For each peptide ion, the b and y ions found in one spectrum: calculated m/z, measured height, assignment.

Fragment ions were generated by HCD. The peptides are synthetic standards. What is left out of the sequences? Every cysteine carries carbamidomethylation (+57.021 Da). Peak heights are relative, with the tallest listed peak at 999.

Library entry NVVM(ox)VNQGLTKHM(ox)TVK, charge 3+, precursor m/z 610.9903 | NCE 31
147.113,290 y(1)
214.119,415 b(2)
246.181,45 y(2)
313.187,145 b(3)
316.165,34 y(5) 2+
347.229,37 y(3)
460.222,48 b(4)
631.323,133 y(5)
636.840,133 y(11) 2+
686.374,384 y(12) 2+
759.892,627 y(13) 2+
809.426,999 y(14) 2+
1030.571,57 y(9)

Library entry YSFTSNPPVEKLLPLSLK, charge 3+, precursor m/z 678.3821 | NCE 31
147.113,59 y(1)
251.103,246 b(2)
260.197,43 y(2)
279.186,4 y(5) 2+
347.229,72 y(3)
398.171,9 b(3)
456.318,9 y(8) 2+
460.313,12 y(4)
499.219,24 b(4)
520.839,9 y(9) 2+
557.366,304 y(5)
570.374,3 y(10) 2+
618.900,87 y(11) 2+
667.426,999 y(12) 2+
670.450,79 y(6)
700.294,4 b(6)
724.448,108 y(13) 2+
767.964,211 y(14) 2+
783.534,60 y(7)
818.488,245 y(15) 2+
892.022,164 y(16) 2+
911.629,42 y(8)
935.538,98 y(17) 2+
1040.671,40 y(9)
1139.740,13 y(10)
1236.793,94 y(11)
1333.845,103 y(12)

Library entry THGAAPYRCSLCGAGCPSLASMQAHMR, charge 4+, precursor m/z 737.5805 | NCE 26
175.119,121 y(1)
222.113,37 y(3) 2+
239.114,707 b(2)
268.135,33 b(6) 2+
296.135,76 b(3)
306.159,75 y(2)
367.172,98 b(4)
387.181,54 y(6) 2+
430.697,128 y(7) 2+
438.210,159 b(5)
443.218,104 y(3)
466.215,132 y(8) 2+
501.559,65 b(14) 3+
514.255,188 y(4)
520.566,103 b(15) 3+
522.758,138 y(9) 2+
551.248,39 b(10) 2+
573.910,50 b(16) 3+
607.790,49 b(11) 2+
614.800,400 y(11) 2+
635.271,80 b(18) 3+
642.314,314 y(5)
687.806,161 b(12) 2+
716.316,171 b(13) 2+
723.326,52 y(13) 2+
751.835,309 b(14) 2+
773.355,303 y(6)
780.346,381 b(15) 2+
835.701,40 b(24) 3+
837.371,149 y(22) 3+
860.361,999 b(16) 2+
860.387,999 y(7)
861.050,88 y(23) 3+
881.388,34 b(25) 3+
884.729,44 y(24) 3+
903.736,431 y(25) 3+
931.424,782 y(8)
952.403,309 b(18) 2+
1044.508,226 y(9)
1131.540,102 y(10)
1214.573,52 b(11)
1228.593,313 y(11)
1321.578,58 b(25) 2+

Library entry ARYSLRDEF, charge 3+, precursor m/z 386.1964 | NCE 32
166.086,376 y(1)
228.146,206 b(2)
374.217,132 b(6) 2+
391.209,128 b(3)
431.730,999 b(7) 2+
478.241,222 b(4)
496.251,197 b(8) 2+

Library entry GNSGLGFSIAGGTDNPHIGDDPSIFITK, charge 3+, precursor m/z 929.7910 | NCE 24
147.113,80 y(1)
172.072,42 b(2)
248.160,87 y(2)
316.125,62 b(4)
361.245,68 y(3)
429.209,127 b(5)
486.231,47 b(6)
508.313,65 y(4)
633.299,67 b(7)
720.380,88 y(13) 2+
777.402,48 y(14) 2+
805.482,294 y(7)
833.415,59 b(9)
834.915,49 y(15) 2+
885.439,40 y(16) 2+
904.452,89 b(10)
913.950,146 y(17) 2+
920.509,95 y(8)
942.460,727 y(18) 2+
961.474,62 b(11)
977.979,999 y(19) 2+
1018.495,43 b(12)
1034.521,259 y(20) 2+
1035.536,122 y(9)
1078.037,836 y(21) 2+
1092.557,177 y(10)
1119.543,47 b(13)
1151.571,263 y(22) 2+
1180.082,854 y(23) 2+
1205.641,80 y(11)
1236.624,121 y(24) 2+
1265.135,77 y(25) 2+
1308.651,47 y(26) 2+
1439.753,52 y(13)

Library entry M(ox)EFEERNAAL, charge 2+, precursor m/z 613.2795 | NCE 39
132.102,352 y(1)
203.139,113 y(2)
277.085,358 b(2)
424.154,154 b(3)
476.695,97 b(7) 2+
544.320,230 y(5)
673.363,523 y(6)
802.405,655 y(7)
949.474,999 y(8)
952.383,85 b(7)
1023.420,51 b(8)
1078.516,258 y(9)

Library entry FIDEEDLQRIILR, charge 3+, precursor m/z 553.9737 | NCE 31
175.119,64 y(1)
261.160,64 b(2)
456.311,47 y(7) 2+
513.825,19 y(8) 2+
578.346,52 y(9) 2+
642.867,123 y(10) 2+
700.381,999 y(11) 2+
756.923,135 y(12) 2+

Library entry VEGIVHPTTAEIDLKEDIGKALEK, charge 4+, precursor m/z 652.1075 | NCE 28
147.113,29 y(1)
229.118,217 b(2)
286.140,17 b(3)
379.742,11 y(7) 2+
399.224,11 b(4)
460.277,11 y(4)
565.824,39 y(10) 2+
622.366,150 y(11) 2+
635.351,18 b(6)
645.393,33 y(6)
657.693,55 y(18) 3+
679.880,28 y(12) 2+
703.379,116 y(19) 3+
736.402,65 y(20) 3+
736.422,65 y(13) 2+
758.477,15 y(7)
774.097,27 y(21) 3+
793.104,999 y(22) 3+
800.943,12 y(14) 2+
836.118,514 y(23) 3+
836.462,418 y(15) 2+
873.504,45 y(8)
886.986,36 y(16) 2+
937.509,29 y(17) 2+
986.036,361 y(18) 2+
1002.547,77 y(9)
1054.565,44 y(19) 2+
1134.579,53 b(11)
1247.663,30 b(12)

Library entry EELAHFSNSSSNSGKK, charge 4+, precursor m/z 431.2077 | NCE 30
147.113,356 y(1)
259.092,38 b(2)
267.156,39 y(5) 2+
275.208,56 y(2)
310.672,179 y(6) 2+
332.229,229 y(3)
397.704,270 y(8) 2+
419.261,565 y(4)
427.206,163 y(12) 3+
443.214,100 b(4)
450.885,177 y(13) 3+
454.725,136 y(9) 2+
488.579,119 y(14) 3+
498.241,141 y(10) 2+
533.304,597 y(5)
571.775,172 y(11) 2+
620.336,999 y(6)
640.305,51 y(12) 2+
707.368,424 y(7)
794.400,162 y(8)
908.443,37 y(9)

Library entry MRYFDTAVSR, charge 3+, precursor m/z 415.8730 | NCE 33
175.119,999 y(1)
262.151,387 y(2)
288.149,151 b(2)
361.219,626 y(3)
432.257,316 y(4)
451.212,63 b(3)
533.304,171 y(5)
598.281,88 b(4)
648.331,49 y(6)
713.308,355 b(5)